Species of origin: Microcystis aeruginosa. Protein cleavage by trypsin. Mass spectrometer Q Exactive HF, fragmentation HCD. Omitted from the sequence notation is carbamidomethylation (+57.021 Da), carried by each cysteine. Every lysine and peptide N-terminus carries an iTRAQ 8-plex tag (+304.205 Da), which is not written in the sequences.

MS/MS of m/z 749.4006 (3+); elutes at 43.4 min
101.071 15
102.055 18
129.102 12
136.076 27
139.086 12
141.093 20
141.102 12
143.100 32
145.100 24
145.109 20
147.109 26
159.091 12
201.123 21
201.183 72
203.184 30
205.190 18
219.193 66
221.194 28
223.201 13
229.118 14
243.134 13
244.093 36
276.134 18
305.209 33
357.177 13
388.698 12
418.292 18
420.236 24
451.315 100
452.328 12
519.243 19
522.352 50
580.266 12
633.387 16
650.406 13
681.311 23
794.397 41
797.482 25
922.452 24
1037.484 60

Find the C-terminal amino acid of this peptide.
Lysine, written K.

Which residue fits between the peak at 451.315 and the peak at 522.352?
The peaks are 71.037 apart, matching alanine (A) with residue mass 71.037.

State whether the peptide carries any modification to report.
No modification to report.

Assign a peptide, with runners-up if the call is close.
DCTLQDLEAVFQAK 0.99

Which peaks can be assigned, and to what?
y1 (451.32), b6 (1037.48), y2 (522.35), b4 (794.40), whole tag (305.21), y4 (797.48), b1 (420.24), b5 (922.45), b3 (681.31), imm(E) (102.06), y3-17 (633.39), imm(Q) (101.07), y3 (650.41), b2 (580.27)

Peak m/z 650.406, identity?
m/z 650.406 represents y3, namely the last 3 residues (QAK), charge 1+.